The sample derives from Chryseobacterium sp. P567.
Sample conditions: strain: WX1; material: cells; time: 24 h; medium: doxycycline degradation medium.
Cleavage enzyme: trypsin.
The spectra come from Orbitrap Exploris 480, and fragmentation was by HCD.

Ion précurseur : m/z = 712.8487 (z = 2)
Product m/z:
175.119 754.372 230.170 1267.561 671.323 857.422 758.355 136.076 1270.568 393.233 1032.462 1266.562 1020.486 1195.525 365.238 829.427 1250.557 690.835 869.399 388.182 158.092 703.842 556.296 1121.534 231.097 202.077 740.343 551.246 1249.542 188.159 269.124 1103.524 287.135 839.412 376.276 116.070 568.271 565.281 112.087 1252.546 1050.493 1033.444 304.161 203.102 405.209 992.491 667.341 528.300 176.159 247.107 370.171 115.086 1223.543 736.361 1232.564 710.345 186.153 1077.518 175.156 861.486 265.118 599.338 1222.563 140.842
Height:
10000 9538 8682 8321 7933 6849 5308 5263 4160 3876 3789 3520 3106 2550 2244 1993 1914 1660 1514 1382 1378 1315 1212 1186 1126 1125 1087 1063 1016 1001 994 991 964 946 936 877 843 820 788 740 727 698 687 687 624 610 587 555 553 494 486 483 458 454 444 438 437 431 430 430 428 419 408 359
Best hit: [TMT6plex]-YYDSVYTER
Estimated confidence: 99%
Runners-up: none in contention
PTMs: a TMT 6/10/11-plex tag on the N-terminus; Molecular formula: C62[13C]4H94N13[15N]O21; Calculated monoisotopic mass: 1423.6823 Da; Precursor error: +0.4 ppm; Intensity explained: 71%; Cleavages seen: 8 of 8; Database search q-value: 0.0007; Order not fixed by the main ion series: none
Peak annotations: 112.087 -> immonium R-NH3, 136.076 -> immonium Y, 158.092 -> y1-NH3, 175.119 -> y1, 203.102 -> internal TE-CO, 230.170 -> tag ion, 231.097 -> internal TE, 247.107 -> internal YT-H2O, 265.118 -> internal YT, 287.135 -> y2-NH3, 304.161 -> y2, 365.238 -> a1, 388.182 -> y3-NH3, 393.233 -> b1, 405.209 -> y3, 528.300 -> a2, 551.246 -> y4-NH3, 556.296 -> b2, 568.271 -> y4, 667.341 -> y5, 671.323 -> b3, 703.842 -> parent-H2O^2+, 736.361 -> y6-H2O, 740.343 -> b4-H2O, 754.372 -> y6, 758.355 -> b4, 829.427 -> a5, 839.412 -> b5-H2O, 857.422 -> b5, 869.399 -> y7, 992.491 -> a6, 1020.486 -> b6, 1032.462 -> y8, 1103.524 -> b7-H2O, 1121.534 -> b7, 1232.564 -> b8-H2O